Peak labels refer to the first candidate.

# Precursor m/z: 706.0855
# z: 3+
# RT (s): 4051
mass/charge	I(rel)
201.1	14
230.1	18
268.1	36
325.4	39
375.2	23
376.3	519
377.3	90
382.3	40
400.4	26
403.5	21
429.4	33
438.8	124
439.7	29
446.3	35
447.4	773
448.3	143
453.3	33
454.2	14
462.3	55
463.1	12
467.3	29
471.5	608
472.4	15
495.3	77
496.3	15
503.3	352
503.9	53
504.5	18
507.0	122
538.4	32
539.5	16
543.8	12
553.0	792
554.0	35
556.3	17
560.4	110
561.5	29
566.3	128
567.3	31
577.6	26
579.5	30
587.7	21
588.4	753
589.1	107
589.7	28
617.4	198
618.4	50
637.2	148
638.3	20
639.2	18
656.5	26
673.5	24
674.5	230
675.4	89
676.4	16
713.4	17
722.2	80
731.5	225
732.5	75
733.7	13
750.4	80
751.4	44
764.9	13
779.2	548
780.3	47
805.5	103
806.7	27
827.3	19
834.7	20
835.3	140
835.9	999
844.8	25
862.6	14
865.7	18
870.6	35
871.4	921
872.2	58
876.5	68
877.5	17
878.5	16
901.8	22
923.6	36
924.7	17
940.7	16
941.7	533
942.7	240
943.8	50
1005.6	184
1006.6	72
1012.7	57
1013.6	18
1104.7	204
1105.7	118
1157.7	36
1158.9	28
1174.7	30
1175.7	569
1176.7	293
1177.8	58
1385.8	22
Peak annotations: {"y1": 376.3, "y2": 447.4, "y3": 560.4, "y4": 617.4, "y5": 674.5, "y6": 731.5, "y8": 941.7, "y8^2": 471.5, "y9": 1012.7, "y9^2": 507.0, "b5": 805.5, "b6": 876.5, "b6^2": 438.8, "b7": 1005.6, "b7^2": 503.3, "b8": 1104.7, "b8^2": 553.0, "b9": 1175.7, "b9^2": 588.4, "b10^2": 637.2, "b11": 1385.8, "b12^2": 722.2, "b13^2": 750.4, "b14^2": 779.2, "b15^2": 835.9, "b16^2": 871.4, "y2-H2O": 429.4, "b2-H2O": 446.3, "b9-H2O": 1157.7, "b9-H2O^2": 579.5, "y1+i": 377.3, "y2+i": 448.3, "y3+i": 561.5, "y4+i": 618.4, "y5+i": 675.4, "y6+i": 732.5, "b5+i": 806.7, "b6+i": 877.5, "y8+i": 942.7, "b7+i": 1006.6, "y9+i": 1013.6, "b8+i": 1105.7, "b9+i": 1176.7}
ID: [+229.1629]-AYIDIAEVAPIGGGLAK[+229.1629] [0.99]
Modifications: a TMT 6/10/11-plex tag on the N-terminus and a TMT 6/10/11-plex tag on K17
Elemental formula: C92[13C]8H164N20[15N]2O27
Backbone bonds with an ion: 12 of 16
Source protein: Thioredoxin domain-containing protein (PECAL_1P21310, A0A8J2WXM7)
Precursor neutral mass: 2115.235 Da
Order not fixed by the main ion series: A1-I5

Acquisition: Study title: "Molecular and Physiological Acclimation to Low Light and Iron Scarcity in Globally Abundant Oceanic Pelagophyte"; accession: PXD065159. The sample was sourced from Pelagomonas calceolata. Experimental condition: strain: CCMP1756; material: cells; medium: Aquil synthetic seawater; mixed conditions: iron replete, deplete and resupply at high and low light, day and night, plus pooled reference; fraction: 4. The peptides come from proteins digested with trypsin. These are CID spectra acquired on LTQ Orbitrap Velos. MS2 resolution: low (0.5 m/z tolerance).